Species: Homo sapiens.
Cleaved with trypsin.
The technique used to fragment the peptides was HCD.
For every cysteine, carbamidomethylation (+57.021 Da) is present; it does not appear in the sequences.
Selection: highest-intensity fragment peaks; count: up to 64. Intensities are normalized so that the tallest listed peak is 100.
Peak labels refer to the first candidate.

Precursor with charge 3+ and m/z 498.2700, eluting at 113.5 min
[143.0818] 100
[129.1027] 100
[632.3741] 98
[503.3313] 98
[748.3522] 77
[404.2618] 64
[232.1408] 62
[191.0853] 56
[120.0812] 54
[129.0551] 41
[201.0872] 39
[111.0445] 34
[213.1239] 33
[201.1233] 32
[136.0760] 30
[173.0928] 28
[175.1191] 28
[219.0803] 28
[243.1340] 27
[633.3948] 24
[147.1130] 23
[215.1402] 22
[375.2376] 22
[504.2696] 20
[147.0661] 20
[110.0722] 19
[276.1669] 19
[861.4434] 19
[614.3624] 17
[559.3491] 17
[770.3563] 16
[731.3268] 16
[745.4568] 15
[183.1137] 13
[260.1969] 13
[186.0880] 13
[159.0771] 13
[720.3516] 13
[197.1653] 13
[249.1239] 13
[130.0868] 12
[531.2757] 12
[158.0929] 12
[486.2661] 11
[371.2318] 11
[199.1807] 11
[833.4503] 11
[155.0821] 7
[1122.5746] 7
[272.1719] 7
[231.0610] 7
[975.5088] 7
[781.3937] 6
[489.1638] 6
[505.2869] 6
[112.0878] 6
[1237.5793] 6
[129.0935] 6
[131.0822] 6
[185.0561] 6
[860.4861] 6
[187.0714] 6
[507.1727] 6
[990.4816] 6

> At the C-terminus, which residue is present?
Lysine, K.

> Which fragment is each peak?
- 112.0878: imm. R-NH3
- 120.0812: imm. F
- 129.1027: y_1-H2O
- 130.0868: y_1-NH3
- 147.1130: y_1
- 371.2318: b_3
- 404.2618: y_3
- 486.2661: int(EVTR)
- 503.3313: y_4
- 507.1727: int(EFDD)
- 614.3624: y_5-H2O
- 632.3741: y_5
- 731.3268: b_6-NH3
- 745.4568: y_6
- 748.3522: b_6
- 860.4861: y_7
- 861.4434: b_7
- 975.5088: y_8
- 990.4816: b_8
- 1122.5746: y_9

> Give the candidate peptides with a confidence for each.
KIEFDDLEVTRK
Confidence in the match: 90%

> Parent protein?
Cytoplasmic dynein 2 heavy chain 1 (DYNC2H1, Q8NCM8), residues 1087 to 1098.

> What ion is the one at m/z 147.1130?
What appears at m/z 147.1130 is y_1, namely the last residue (K), charge 1+.